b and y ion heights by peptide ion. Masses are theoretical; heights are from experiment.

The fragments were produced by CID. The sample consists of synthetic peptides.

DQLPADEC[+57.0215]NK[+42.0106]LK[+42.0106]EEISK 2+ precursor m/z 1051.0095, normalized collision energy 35
357.177	1	b3+
476.271	3	y4+
605.314	6	y5+
640.294	1	b6+
769.336	1	b7+
775.420	7	y6+
872.925	100	y14++
888.504	4	y7+
929.367	25	b8+
993.496	1	y16++
1172.652	2	y9+
1213.515	2	b10+
1326.599	3	b11+
1332.683	4	y10+
1461.725	4	y11+
1496.705	3	b12+
1576.752	3	y12+
1625.748	2	b13+
1744.842	6	y14+
1754.790	1	b14+
1867.874	1	b15+

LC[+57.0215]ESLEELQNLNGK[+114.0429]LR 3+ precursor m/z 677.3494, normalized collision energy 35
265.674	1	y3++
274.122	33	b2+
288.203	19	y2+
294.185	5	y4++
351.206	7	y5++
403.165	18	b3+
407.748	17	y6++
464.770	17	y7++
490.197	9	b4+
528.799	19	y8++
530.341	24	y3+
585.341	54	y9++
587.362	45	y4+
603.281	24	b5+
649.862	74	y10++
701.405	72	y5+
714.384	33	y11++
732.323	16	b6+
770.926	29	y12++
814.489	100	y6+
861.366	41	b7+
871.923	20	b14++
878.963	95	y14++
928.532	28	y7+
958.978	39	y15++
974.450	14	b8+
1056.591	13	y8+
1102.509	7	b9+
1169.675	2	y9+
1216.551	6	b10+
1298.718	1	y10+

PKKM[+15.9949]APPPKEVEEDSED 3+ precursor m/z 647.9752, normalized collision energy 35
263.087	1	y2+
350.119	3	y3+
383.718	4	b7++
496.292	3	b9++
560.813	16	b10++
572.323	4	b5+
588.749	8	y10++
594.189	18	y5+
610.347	9	b11++
674.868	18	b12++
685.802	4	y12++
723.232	3	y6+
739.390	20	b13++
796.903	53	b14++
822.300	3	y7+
840.419	63	b15++
858.885	3	y15++
904.940	100	b16++

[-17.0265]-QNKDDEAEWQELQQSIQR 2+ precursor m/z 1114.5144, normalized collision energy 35
354.177	3	b3+
416.262	6	y3+
469.204	17	b4+
503.294	25	y4+
584.231	30	b5+
614.249	7	b10++
631.352	29	y5+
678.771	5	b11++
713.274	10	b6+
759.411	58	y6+
784.311	8	b7+
822.902	1	y13++
872.495	67	y7+
913.353	19	b8+
937.929	2	y15++
1001.537	79	y8+
1099.433	8	b9+
1129.596	59	y9+
1227.491	15	b10+
1315.675	100	y10+
1356.534	12	b11+
1444.718	40	y11+
1469.618	10	b12+
1515.755	33	y12+
1597.677	8	b13+
1644.798	21	y13+
1725.735	7	b14+
1759.825	12	y14+
1874.852	6	y15+
1925.851	2	b16+

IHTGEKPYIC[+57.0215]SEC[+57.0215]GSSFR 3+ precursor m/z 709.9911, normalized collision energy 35
251.150	17	b2+
322.187	4	y2+
352.198	3	b3+
357.155	2	y6++
382.208	1	b7++
409.219	3	y3+
463.740	2	b8++
465.193	2	y8++
496.251	4	y4+
520.282	7	b9++
538.262	5	b5+
545.208	8	y9++
553.273	10	y5+
600.298	12	b10++
601.750	5	y10++
643.814	8	b11++
666.357	48	b6+
683.282	13	y11++
713.304	4	y6+
731.808	5	y12++
763.410	3	b7+
788.350	6	b13++
795.856	9	y13++
816.861	4	b14++
842.346	9	y7+
860.377	2	y14++
888.888	15	y15++
903.893	3	b16++
926.473	2	b8+
929.378	13	y8+
939.411	100	y16++
977.427	3	b17++
1007.941	3	y17++
1039.557	4	b9+
1089.409	11	y9+
1202.493	3	y10+
1462.609	3	y12+

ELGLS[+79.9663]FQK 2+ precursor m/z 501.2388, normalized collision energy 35
147.113	19	y1+
243.134	27	b2+
275.171	12	y2+
295.123	6	y4++
300.155	6	b3+
351.665	7	y5++
380.175	39	y6++
413.239	18	b4+
422.240	19	y3+
436.717	40	y7++
580.238	7	b5+
589.238	100	y4+
702.322	10	y5+
727.306	5	b6+
759.344	44	y6+
855.365	51	b7+
872.428	14	y7+

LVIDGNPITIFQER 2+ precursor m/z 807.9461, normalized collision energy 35
304.162	2	y2+
326.244	1	b3+
432.220	9	y3+
441.271	5	b4+
453.756	2	y7++
498.292	2	b5+
502.282	3	y8++
559.304	1	y9++
579.289	50	y4+
612.335	14	b6+
645.328	3	y11++
692.373	19	y5+
701.870	42	y12++
709.388	3	b7+
751.404	7	y13++
793.420	34	y6+
822.472	5	b8+
906.504	9	y7+
923.520	8	b9+
1003.557	100	y8+
1036.604	14	b10+
1117.600	7	y9+
1174.621	11	y10+
1183.672	5	b11+
1289.648	14	y11+
1311.731	2	b12+
1402.733	5	y12+
1440.773	2	b13+